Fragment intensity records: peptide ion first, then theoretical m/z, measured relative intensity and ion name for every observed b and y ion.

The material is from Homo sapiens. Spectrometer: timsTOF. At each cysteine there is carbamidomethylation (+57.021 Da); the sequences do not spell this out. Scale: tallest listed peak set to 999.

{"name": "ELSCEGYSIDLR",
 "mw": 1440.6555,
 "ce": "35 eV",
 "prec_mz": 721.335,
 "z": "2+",
 "mz_values": [243.134, 288.203, 330.166, 403.230, 490.197, 516.314, 603.346, 619.239, 676.261, 766.409, 823.431, 839.324, 926.356, 952.473, 1039.440, 1112.504, 1154.467, 1199.536],
 "intensity_values": [522, 225, 417, 358, 115, 257, 999, 321, 202, 903, 596, 266, 335, 518, 238, 605, 316, 247],
 "ann": ["b2", "y2", "b3", "y3", "b4", "y4", "y5", "b5", "b6", "y6", "y7", "b7", "b8", "y8", "b9", "y9", "b10", "y10"]}

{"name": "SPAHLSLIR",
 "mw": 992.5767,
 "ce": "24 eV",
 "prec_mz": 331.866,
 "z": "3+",
 "mz_values": [288.203, 369.735, 401.287, 405.253, 410.240, 488.319, 506.272, 601.403, 738.462, 809.499],
 "intensity_values": [599, 488, 999, 682, 677, 461, 705, 366, 488, 411],
 "ann": ["y2", "y6²⁺", "y3", "y7²⁺", "b8²⁺", "y4", "b5", "y5", "y6", "y7"]}

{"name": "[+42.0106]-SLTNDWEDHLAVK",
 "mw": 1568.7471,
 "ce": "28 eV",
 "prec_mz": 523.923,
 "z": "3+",
 "mz_values": [243.134, 284.184, 317.218, 430.302, 499.259, 556.772, 567.361, 573.251, 613.794, 664.318, 682.388, 720.859, 811.431, 997.510, 1112.537, 1226.580],
 "intensity_values": [191, 429, 349, 285, 74, 271, 325, 154, 442, 999, 198, 406, 359, 235, 231, 144],
 "ann": ["b2", "y5²⁺", "y3", "y4", "y8²⁺", "y9²⁺", "y5", "b5", "y10²⁺", "y11²⁺", "y6", "y12²⁺", "y7", "y8", "y9", "y10"]}

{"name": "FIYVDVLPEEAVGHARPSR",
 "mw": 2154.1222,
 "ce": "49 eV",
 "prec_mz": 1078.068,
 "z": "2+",
 "mz_values": [780.422, 879.491, 950.528, 1079.570, 1205.609, 1208.613, 1276.646, 1375.714],
 "intensity_values": [627, 558, 500, 646, 637, 901, 999, 450],
 "ann": ["y7", "y8", "y9", "y10", "b10", "y11", "b11", "b12"]}

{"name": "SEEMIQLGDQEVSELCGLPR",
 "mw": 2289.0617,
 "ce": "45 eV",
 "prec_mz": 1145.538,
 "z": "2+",
 "mz_values": [272.172, 346.124, 442.277, 477.165, 590.249, 602.308, 715.392, 718.308, 831.392, 888.413, 1402.663, 1459.685],
 "intensity_values": [782, 999, 365, 834, 582, 999, 304, 817, 243, 417, 634, 400],
 "ann": ["y2", "b3", "y4", "b4", "b5", "y5", "y6", "b6", "b7", "b8", "y12", "y13"]}

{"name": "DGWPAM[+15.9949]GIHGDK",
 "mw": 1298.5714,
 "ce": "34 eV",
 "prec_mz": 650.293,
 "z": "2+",
 "mz_values": [319.161, 359.135, 456.220, 569.304, 626.326, 773.361, 844.366, 844.398, 941.451, 981.425, 1038.446],
 "intensity_values": [533, 541, 816, 450, 383, 350, 999, 575, 841, 658, 483],
 "ann": ["y3", "b3", "y4", "y5", "y6", "y7", "b8", "y8", "y9", "b9", "b10"]}

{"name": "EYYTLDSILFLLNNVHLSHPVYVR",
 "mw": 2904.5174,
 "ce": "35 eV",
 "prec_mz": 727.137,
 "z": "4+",
 "mz_values": [385.719, 437.251, 603.841, 633.372, 660.862, 717.884, 770.431, 774.426, 830.968, 857.463, 904.502, 961.044, 1061.102, 1107.606],
 "intensity_values": [999, 700, 708, 451, 333, 694, 215, 825, 631, 381, 513, 770, 860, 673],
 "ann": ["y6²⁺", "y3", "y10²⁺", "y5", "y11²⁺", "y12²⁺", "y6", "y13²⁺", "y14²⁺", "y7", "y15²⁺", "y16²⁺", "y18²⁺", "y9"]}

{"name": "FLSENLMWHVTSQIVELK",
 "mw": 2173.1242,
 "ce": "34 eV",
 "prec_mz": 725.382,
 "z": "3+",
 "mz_values": [260.197, 261.160, 389.239, 459.269, 477.234, 488.308, 577.332, 591.277, 601.392, 629.308, 670.372, 735.892, 792.434, 816.483, 849.456, 913.977, 917.530, 957.493, 957.975, 1014.035, 1014.517, 1016.599, 1153.658, 1257.609, 1339.737, 1470.777],
 "intensity_values": [285, 362, 228, 352, 65, 256, 243, 243, 93, 98, 158, 230, 282, 225, 318, 238, 101, 999, 445, 246, 65, 202, 150, 137, 80, 96],
 "ann": ["y2", "b2", "y3", "y8²⁺", "b4", "y4", "y10²⁺", "b5", "y5", "b10²⁺", "y11²⁺", "y12²⁺", "y13²⁺", "y7", "y14²⁺", "y15²⁺", "y8", "y16²⁺", "b16²⁺", "y17²⁺", "b17²⁺", "y9", "y10", "b10", "y11", "y12"]}

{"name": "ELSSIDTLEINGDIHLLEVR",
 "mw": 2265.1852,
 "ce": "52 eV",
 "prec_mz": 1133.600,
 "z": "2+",
 "mz_values": [403.230, 417.198, 629.398, 645.309, 746.357, 766.457, 988.483, 1051.589, 1101.567, 1165.632, 1278.716, 1407.759, 1520.843],
 "intensity_values": [999, 500, 879, 360, 769, 440, 799, 759, 749, 400, 500, 440, 559],
 "ann": ["y3", "b4", "y5", "b6", "b7", "y6", "b9", "y9", "b10", "y10", "y11", "y12", "y13"]}

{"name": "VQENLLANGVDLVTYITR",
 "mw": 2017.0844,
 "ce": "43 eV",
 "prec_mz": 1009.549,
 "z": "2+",
 "mz_values": [357.177, 389.251, 471.220, 552.314, 584.304, 653.362, 697.388, 752.430, 768.425, 865.514, 882.468, 939.489, 980.541, 1038.558, 1079.609, 1136.631, 1250.674, 1266.669, 1321.711, 1365.737, 1434.795, 1466.785, 1547.879],
 "intensity_values": [346, 508, 431, 999, 295, 700, 354, 213, 145, 226, 278, 252, 213, 171, 397, 572, 555, 218, 201, 256, 418, 120, 205],
 "ann": ["b3", "y3", "b4", "y4", "b5", "y5", "b6", "y6", "b7", "y7", "b8", "b9", "y8", "b10", "y9", "y10", "y11", "b12", "y12", "b13", "y13", "b14", "y14"]}